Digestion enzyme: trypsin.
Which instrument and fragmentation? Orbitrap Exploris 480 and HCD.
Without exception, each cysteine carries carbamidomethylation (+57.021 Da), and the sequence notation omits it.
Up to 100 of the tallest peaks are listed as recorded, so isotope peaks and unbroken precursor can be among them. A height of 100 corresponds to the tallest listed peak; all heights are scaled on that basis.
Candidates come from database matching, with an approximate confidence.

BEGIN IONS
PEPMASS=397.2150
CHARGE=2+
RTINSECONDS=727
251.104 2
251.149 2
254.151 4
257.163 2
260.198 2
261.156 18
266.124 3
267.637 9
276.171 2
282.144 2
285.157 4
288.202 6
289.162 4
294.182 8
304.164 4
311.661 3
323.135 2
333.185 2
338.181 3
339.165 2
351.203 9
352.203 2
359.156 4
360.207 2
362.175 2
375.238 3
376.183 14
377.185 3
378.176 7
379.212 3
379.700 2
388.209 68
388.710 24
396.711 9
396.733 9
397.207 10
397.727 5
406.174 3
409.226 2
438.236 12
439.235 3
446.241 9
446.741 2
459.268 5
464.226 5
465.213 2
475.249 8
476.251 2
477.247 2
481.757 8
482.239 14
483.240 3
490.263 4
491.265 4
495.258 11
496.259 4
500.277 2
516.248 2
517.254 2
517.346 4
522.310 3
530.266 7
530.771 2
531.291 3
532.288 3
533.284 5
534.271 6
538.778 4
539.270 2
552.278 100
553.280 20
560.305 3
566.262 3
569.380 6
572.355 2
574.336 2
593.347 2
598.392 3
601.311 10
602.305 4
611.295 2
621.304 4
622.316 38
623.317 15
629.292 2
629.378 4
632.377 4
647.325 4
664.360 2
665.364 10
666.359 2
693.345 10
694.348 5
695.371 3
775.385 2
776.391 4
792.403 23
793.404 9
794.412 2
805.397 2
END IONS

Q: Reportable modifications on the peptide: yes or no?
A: None to report.

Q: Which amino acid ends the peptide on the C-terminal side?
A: Lysine (K)

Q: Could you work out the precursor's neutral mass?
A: 792.415 Da, the result of (m/z minus 1.00728) times 2.

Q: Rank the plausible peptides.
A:
1. QLGGSGFK | 99%

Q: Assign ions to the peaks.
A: 552.28 (y6), 388.21 (p-H2O++), 388.71 (p-H2O++ 13C), 553.28 (y6 13C), 482.24 (b6-H2O), 438.24 (y4), 495.26 (y5), 665.36 (y7), 267.64 (y6-H2O++), 351.20 (y3), 294.18 (y2), 534.27 (y6-H2O), 496.26 (y5 13C), 483.24 (b6-H2O 13C), 338.18 (b4-H2O), 439.24 (y4 13C), 276.17 (y2-H2O), 333.19 (y7++), 282.14 (b3-NH3), 339.17 (b4-NH3), 477.25 (y5-H2O), 352.20 (y3 13C)